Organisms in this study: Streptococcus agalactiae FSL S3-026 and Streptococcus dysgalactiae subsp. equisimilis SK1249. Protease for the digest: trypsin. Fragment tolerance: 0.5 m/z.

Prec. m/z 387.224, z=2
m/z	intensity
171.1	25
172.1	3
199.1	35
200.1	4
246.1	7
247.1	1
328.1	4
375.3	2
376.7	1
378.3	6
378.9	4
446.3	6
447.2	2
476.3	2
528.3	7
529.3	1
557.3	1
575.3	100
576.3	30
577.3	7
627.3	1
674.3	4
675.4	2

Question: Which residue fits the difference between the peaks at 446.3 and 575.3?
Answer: A gap of 129.0 fits glutamate (E), residue mass 129.0.

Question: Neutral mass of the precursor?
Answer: Computed: 772.433 Da. Method: (m/z − 1.00728) × 2.

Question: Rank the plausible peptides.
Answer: {"VVEAEVK": 0.99}

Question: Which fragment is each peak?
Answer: y5 575.3, b2 199.1, y5 M+1 576.3, a2 171.1, b5 528.3, y2 246.1, y4 446.3, prec-H2O 2+ 378.3, y6 674.3, b3 328.1, y4 M+1 447.2, y6 M+1 675.4, y3 375.3, y5-H2O 557.3, b5 M+1 529.3, b6 627.3

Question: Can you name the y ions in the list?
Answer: y2, y3, y4, y5 and y6.

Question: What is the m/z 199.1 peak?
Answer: What appears at m/z 199.1 is b2, namely the first 2 residues (VV), charge 1+.

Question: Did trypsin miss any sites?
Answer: None.

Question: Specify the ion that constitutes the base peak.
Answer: For m/z 575.3, the assignment is y5: the last 5 residues (EAEVK), charge 1+.